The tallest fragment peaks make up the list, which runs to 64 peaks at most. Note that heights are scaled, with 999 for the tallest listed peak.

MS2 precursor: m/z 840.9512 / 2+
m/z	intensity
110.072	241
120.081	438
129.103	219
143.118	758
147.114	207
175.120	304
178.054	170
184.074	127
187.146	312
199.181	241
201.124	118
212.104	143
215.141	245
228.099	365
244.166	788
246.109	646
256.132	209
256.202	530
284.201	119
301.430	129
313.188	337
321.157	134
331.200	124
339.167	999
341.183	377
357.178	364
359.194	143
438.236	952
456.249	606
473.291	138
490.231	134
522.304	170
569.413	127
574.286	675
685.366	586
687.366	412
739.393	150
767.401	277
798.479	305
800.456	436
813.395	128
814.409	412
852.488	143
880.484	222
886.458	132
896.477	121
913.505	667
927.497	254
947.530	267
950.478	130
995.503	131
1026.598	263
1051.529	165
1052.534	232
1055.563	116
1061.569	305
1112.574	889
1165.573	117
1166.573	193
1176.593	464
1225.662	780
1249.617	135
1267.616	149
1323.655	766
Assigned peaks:
y1: 175.120
b2: 256.132
b3-H2O: 339.167
b3: 357.178
b4-H2O: 438.236
b4: 456.249
y4: 473.291
y6: 685.366
y7: 814.409
y8: 927.497
y9: 1055.563
y10: 1112.574
y11: 1225.662
Peptide candidates:
* (fo)-VQTVLGQIEPDQLGR	0.90
Modifications: formylation on the N-terminus | Elemental formula: C72H121N21O25 | Monoisotopic mass: 1679.8842 Da | Precursor mass error: +2.1 ppm | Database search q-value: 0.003 | Precursor neutral mass: 1679.888 Da | Stretches of unproven order: V1-Q2, P10-D11, Q12-G14

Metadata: The sample analysed here came from Danio rerio. GI tract homogenized in 1% SDS with sonication; proteins run ~2 cm into 12% SDS-PAGE, in-gel reduction, alkylation and trypsin digestion; peptides extracted with formic acid/acetonitrile; label-free LC-MS/MS on Q Exactive HF. Experimental condition: material: gastrointestinal tract. Protease: trypsin. Instrument = Q Exactive HF; fragmentation = HCD.